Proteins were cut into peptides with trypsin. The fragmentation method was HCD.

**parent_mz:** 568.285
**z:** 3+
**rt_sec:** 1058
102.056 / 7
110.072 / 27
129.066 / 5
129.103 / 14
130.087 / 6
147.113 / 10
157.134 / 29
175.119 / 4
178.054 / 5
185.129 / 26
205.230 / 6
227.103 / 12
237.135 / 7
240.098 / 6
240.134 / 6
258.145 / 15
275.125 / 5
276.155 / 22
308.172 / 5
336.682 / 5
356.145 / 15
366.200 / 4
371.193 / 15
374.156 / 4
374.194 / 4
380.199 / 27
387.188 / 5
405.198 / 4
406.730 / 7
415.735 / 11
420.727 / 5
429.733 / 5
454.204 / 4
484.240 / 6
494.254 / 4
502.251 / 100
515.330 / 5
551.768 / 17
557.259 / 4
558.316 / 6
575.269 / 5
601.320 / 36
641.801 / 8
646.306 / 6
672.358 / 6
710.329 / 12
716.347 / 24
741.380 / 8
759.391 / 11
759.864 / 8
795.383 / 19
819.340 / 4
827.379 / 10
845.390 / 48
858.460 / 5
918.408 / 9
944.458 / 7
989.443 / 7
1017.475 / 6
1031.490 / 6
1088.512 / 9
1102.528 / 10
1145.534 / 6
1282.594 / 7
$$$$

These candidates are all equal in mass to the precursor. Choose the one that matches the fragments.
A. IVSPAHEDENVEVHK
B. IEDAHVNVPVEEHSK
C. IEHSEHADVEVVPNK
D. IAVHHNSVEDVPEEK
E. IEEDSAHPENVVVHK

D = IAVHHNSVEDVPEEK. In terms of matched b and y ions, the counts are 3 for A, 2 for B, 3 for C, 26 for D and 3 for E.

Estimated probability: 99%
Peaks accounted for: 147.113 -> y1 | 276.155 -> y2 | 405.198 -> y3 | 502.251 -> y4 | 601.320 -> y5 | 716.347 -> y6 | 845.390 -> y7 | 944.458 -> y8 | 1031.490 -> y9 | 1145.534 -> y10 | 1282.594 -> y11 | 641.801 -> y11²⁺ | 710.329 -> y12²⁺ | 759.864 -> y13²⁺ | 795.383 -> y14²⁺ | 185.129 -> b2 | 558.316 -> b5 | 672.358 -> b6 | 336.682 -> b6²⁺ | 759.391 -> b7 | 380.199 -> b7²⁺ | 858.460 -> b8 | 429.733 -> b8²⁺ | 494.254 -> b9²⁺ | 1102.528 -> b10 | 551.768 -> b10²⁺ | 129.103 -> y1-H2O | 130.087 -> y1-NH3 | 258.145 -> y2-H2O | 387.188 -> y3-H2O | 484.240 -> y4-H2O | 827.379 -> y7-H2O | 741.380 -> b7-H2O | 371.193 -> b7-H2O²⁺ | 420.727 -> b8-H2O²⁺ | 157.134 -> a2 | 227.103 -> PE internal | 237.135 -> VH internal | 275.125 -> HH internal | 308.172 -> AVH internal | 356.145 -> PEE internal | 374.194 -> VHH internal | 102.056 -> Imm-E | 110.072 -> Imm-H